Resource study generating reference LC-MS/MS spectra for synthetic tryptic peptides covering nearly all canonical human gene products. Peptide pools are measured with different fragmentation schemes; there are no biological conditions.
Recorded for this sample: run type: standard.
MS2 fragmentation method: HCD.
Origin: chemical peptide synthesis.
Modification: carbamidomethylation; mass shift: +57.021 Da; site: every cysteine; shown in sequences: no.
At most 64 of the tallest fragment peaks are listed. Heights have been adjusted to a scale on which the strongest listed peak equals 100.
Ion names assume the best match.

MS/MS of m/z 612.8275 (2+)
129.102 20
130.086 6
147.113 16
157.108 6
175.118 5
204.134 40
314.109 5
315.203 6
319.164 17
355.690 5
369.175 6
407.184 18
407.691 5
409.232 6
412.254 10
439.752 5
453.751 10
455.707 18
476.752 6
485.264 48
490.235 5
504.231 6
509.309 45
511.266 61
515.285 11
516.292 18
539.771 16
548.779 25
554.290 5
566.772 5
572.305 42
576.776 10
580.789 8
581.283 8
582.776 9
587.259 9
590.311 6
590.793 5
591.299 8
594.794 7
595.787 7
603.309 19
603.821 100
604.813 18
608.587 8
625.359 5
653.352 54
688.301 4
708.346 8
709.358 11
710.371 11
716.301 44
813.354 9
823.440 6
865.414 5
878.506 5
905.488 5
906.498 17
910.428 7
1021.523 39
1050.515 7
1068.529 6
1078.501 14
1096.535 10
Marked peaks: 147.113 y_1 +K, 204.134 y_2 +G, 319.164 y_3 +D, 515.285 y_5 +PV, 572.305 y_6 +G, 709.358 y_7 +H, 905.488 y_9 +PV, 516.292 b_4, 653.352 b_5 +H, 710.371 b_6 +G, 355.690 b_6++, 906.498 b_8 +PV, 453.751 b_8++, 1021.523 b_9 +D, 511.266 b_9++, 539.771 b_10++ +G, 129.102 y_1-H2O, 130.086 y_1-NH3, 554.290 y_6-H2O, 625.359 a_5, 878.506 a_8, 603.821 precursor-H2O++, 369.175 internal GPVD
Top candidate: RYPVHGPVDGK
Match probability: 99%
Modifications: none
Molecular formula: C55H85N17O15
Precursor error: -0.5 ppm
Order not shown by the fragments: R1-Y2, P3-V4, P7-V8